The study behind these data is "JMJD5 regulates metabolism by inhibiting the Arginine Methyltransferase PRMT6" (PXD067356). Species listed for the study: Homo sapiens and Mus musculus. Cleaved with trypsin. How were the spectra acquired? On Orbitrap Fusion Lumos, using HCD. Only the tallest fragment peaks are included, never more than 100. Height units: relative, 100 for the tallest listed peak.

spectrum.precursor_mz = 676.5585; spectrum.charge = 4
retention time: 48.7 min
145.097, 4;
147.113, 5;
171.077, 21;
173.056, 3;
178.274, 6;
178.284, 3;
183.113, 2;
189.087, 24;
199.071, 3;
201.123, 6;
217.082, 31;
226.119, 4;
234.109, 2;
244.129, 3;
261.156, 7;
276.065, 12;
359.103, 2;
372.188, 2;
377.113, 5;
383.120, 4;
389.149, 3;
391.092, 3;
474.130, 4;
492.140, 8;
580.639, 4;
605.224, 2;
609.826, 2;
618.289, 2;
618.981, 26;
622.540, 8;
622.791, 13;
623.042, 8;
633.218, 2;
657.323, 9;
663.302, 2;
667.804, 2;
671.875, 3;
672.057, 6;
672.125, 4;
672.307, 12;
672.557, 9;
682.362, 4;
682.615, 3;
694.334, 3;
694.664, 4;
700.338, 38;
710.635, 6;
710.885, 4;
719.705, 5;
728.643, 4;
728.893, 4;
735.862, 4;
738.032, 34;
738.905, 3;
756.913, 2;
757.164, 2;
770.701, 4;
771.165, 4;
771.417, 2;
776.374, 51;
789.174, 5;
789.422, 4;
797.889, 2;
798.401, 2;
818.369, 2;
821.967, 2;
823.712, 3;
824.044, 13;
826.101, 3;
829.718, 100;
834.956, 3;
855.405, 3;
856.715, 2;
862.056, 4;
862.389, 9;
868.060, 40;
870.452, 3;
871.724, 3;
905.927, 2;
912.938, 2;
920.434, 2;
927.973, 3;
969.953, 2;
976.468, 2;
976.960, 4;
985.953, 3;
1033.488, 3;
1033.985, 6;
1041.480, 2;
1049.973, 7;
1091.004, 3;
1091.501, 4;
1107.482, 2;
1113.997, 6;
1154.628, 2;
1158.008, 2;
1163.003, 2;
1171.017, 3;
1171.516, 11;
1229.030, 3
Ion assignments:
| m/z | ion |
|---|---|
| 147.113 | y1 |
| 189.087 | a2 |
| 199.071 | b2-H2O |
| 217.082 | b2 |
| 244.129 | y2-NH3 |
| 261.156 | y2 |
| 276.065 | int DC(cam) |
| 359.103 | b3-H2O |
| 372.188 | y3-NH3 |
| 377.113 | b3 |
| 389.149 | int C(cam)DI |
| 391.092 | int DC(cam)D |
| 474.130 | b4-H2O |
| 492.140 | b4 |
| 580.639 | y14+++ |
| 605.224 | b5 |
| 618.981 | y15+++ |
| 622.540 | y20++++ |
| 622.791 | y20++++ M+1 |
| 623.042 | y20++++ M+2 |
| 657.323 | y16+++ |
| 672.057 | precursor-H2O++++ |
| 672.307 | precursor-NH3++++ |
| 672.557 | precursor-NH3++++ M+1 |
| 700.338 | y11++ |
| 735.862 | y12++ |
| 738.032 | y18+++ |
| 776.374 | y19+++ |
| 829.718 | y20+++ |
| 868.060 | y21+++ |
| 870.452 | y14++ |
| 927.973 | y15++ |
| 976.468 | y16-H2O++ |
| 976.960 | y16-NH3++ |
| 1041.480 | y17-NH3++ |
| 1158.008 | b19++ |
Likeliest peptide: TDC(cam)DIEDDRLAAMFREFTQQNK
Probability correct: 99%
Modifications: carbamidomethylation on C3
Chemical formula: C112H175N33O41S2
Calculated monoisotopic mass: 2702.2065 Da
Precursor mass error: -0.6 ppm
Intensity explained: 66%
Backbone bonds with an ion: 13 of 21
Source protein: Acetyl-CoA carboxylase 1 (ACACA, Q13085)
Species: Homo sapiens
Neutral mass: 2702.205 Da